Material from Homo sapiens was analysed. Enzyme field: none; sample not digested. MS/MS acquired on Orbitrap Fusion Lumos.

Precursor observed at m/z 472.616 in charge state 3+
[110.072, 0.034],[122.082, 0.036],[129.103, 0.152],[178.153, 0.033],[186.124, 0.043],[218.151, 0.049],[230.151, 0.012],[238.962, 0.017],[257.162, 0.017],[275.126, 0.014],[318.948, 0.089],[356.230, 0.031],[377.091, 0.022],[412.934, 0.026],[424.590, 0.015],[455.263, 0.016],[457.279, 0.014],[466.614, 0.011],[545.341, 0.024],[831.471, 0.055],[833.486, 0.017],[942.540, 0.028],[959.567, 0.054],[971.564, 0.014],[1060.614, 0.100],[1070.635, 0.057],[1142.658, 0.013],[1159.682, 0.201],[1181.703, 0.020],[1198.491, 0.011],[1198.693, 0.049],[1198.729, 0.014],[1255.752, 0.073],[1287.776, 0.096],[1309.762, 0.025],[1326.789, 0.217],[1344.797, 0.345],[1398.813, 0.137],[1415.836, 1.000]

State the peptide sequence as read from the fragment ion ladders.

The precursor sits at m/z 472.616 with charge 3+, so the neutral mass is 1414.826 Da.

y ladder from the C-terminus, baseline water + proton = 19.018:
y2 218.151: +199.133 = possibly A + K
y 545.341: +327.190 = a stretch that the mass alone does not identify
y 831.471: +286.130 = a stretch that the mass alone does not identify
y 959.567: +128.096 = K
y 1060.614: +101.047 = T
y 1159.682: +99.068 = V
y 1287.776: +128.094 = K
y 1344.797: +57.021 = G
Last y -> MH+ (whole peptide): 71.04 = A

b series | from N-terminus | start H+ (1.007):
b 257.162: +256.155 = possibly K + Q
b 356.230: +99.068 = V
b 457.279: +101.049 = T
b 1070.635: +613.356 = a stretch that the mass alone does not identify
b 1198.693: +128.058 = Q
b 1326.789: +128.096 = K
Difference between MH+ less water and the last b ion: 71.03 = A

Given the precursor mass, the b ion at 1070.635 and the y ion at 545.341 break bonds that are 199.14 apart: possibly A + K

That gives AGKVTK[286.130 Da][199.14 Da]QKA; these steps do not settle the rest.

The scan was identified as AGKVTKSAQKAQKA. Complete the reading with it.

SAQ accounts for the 286.130 gap (calc. 286.128).
KA accounts for the 199.14 gap (calc. 199.132).
Calculated mass 1414.826 Da; observed 1414.826 Da.

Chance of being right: 99%
Explained peaks: {"186.12": "internal GK", "218.15": "y2+", "230.15": "internal TK", "257.16": "b3+", "356.23": "b4+", "457.28": "b5+", "466.61": "parent-H2O+++", "545.34": "y5+", "831.47": "y8+", "942.54": "y9-NH3+", "959.57": "y9+", "1060.61": "y10+", "1070.64": "b11+", "1142.66": "y11-NH3+", "1159.68": "y11+", "1198.69": "b12+", "1287.78": "y12+", "1309.76": "b13-NH3+", "1326.79": "b13+", "1344.80": "y13+", "1415.84": "parent+"}